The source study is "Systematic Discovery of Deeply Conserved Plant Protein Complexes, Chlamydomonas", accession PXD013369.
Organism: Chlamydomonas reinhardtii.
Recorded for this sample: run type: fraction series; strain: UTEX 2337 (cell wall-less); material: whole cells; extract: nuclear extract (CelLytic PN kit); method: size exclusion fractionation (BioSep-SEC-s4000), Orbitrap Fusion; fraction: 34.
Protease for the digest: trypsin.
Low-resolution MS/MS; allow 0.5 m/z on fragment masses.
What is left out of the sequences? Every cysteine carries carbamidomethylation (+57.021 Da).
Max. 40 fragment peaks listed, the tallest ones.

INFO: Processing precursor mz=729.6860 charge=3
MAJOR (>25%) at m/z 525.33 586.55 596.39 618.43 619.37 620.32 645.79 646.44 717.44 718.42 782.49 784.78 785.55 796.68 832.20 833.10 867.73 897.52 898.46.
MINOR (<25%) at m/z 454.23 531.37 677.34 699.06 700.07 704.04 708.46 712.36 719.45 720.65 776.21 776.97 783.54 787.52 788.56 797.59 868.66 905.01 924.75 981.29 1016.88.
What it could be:
* RGEYIPPSYNLDWAANLAH | very high, 99%
PTMs: none; Molecular formula: C100H143N27O29; Theoretical neutral mass: 2186.0545 Da; Share of listed intensity explained: 58%; Bond coverage: 9 of 18; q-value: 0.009; Species: Chlamydomonas reinhardtii; Observed mass: 2186.036 Da
Peak annotations: y4 454.23, y5 525.33, y6 596.39, y7 782.49, y8 897.52, y14^2+ 784.78, b5 619.37, b11^2+ 645.79, b13^2+ 796.68, b14^2+ 832.20, b15^2+ 867.73, b16^2+ 924.75, b17^2+ 981.29, b18^2+ 1016.88, b13-H2O^2+ 787.52, b5 isotope 620.32, y7 isotope 783.54, y8 isotope 898.46